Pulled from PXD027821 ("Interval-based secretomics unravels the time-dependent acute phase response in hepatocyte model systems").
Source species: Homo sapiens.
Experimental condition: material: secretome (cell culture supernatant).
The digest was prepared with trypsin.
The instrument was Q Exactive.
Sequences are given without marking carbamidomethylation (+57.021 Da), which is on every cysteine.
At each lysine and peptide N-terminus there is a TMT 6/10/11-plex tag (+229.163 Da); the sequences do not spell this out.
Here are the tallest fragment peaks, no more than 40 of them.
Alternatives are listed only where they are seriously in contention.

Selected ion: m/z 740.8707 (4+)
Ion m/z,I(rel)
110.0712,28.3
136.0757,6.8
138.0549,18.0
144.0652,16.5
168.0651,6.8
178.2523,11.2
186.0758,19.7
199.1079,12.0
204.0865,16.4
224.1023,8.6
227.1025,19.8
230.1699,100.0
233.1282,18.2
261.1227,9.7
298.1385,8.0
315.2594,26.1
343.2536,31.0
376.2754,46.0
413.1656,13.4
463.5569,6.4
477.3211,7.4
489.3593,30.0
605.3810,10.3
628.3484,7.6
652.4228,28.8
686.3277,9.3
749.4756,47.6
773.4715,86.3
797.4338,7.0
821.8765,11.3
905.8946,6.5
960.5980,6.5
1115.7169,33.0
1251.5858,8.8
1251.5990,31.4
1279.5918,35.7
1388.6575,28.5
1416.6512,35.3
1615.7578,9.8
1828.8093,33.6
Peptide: YCRPESQEHPEADPGSAAPYLK (prob. 0.90)
Molecular formula: C124[13C]8H200N32[15N]2O41S
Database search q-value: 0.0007
Protein match: Signal transducer and activator of transcription 3 (STAT3, P40763)
Position in protein: 686-707
Neutral mass: 2959.454 Da
What each peak is: immonium H (110.0712), immonium Y (136.0757), tag ion (230.1699), internal-PEA (298.1385), y1 (376.2754), internal-PEAD (413.1656), y2 (489.3593), y3 (652.4228), y4 (749.4756), b11++ (821.8765), a8 (1251.5990), b8 (1279.5918), a9 (1388.6575), b9 (1416.6512), b13 (1828.8093)